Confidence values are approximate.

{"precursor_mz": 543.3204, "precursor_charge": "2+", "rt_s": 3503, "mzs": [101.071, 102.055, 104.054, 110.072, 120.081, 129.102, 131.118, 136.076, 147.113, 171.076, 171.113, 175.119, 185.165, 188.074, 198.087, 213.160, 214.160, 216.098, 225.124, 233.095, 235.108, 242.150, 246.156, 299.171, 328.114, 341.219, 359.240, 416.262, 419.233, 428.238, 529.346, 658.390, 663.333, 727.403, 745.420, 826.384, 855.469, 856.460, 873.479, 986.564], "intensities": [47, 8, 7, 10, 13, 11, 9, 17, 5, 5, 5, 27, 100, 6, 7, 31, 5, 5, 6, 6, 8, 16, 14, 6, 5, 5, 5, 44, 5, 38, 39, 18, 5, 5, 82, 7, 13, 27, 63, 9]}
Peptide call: VLQSELGLAR (prob. 0.99)
Mods: none | Elemental formula: C47H84N14O15 | Monoisotopic mass: 1084.6241 Da | Error: +2.0 ppm | Share of listed intensity explained: 82% | Cleavages seen: 9 of 9 | From protein: Uncharacterized protein (CHLRE_08g367250v5, A0A2K3DGY1) | Organism: Chlamydomonas reinhardtii | Stretches of unproven order: none
Peak assignments:
y1	175.119
y2	246.156
y3	359.240
y4	416.262
y5	529.346
y6	658.390
y7	745.420
y8	873.479
y9	986.564
b2	213.160
b3	341.219
b7	727.403
y8-H2O	855.469
y8-NH3	856.460
y8-H2O++	428.238
a2	185.165
LG internal	171.113
QS-H2O internal	198.087
QS internal	216.098
LQ internal	242.150
imm. Q	101.071
imm. E	102.055

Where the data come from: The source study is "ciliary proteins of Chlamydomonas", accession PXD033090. Organism of origin: Chlamydomonas reinhardtii. Sample details: strain: 21gr (CC-1690, mt+); genotype: wild type; material: cilia. Protein digestion was performed with trypsin. MS/MS on Q Exactive HF, fragmentation by HCD.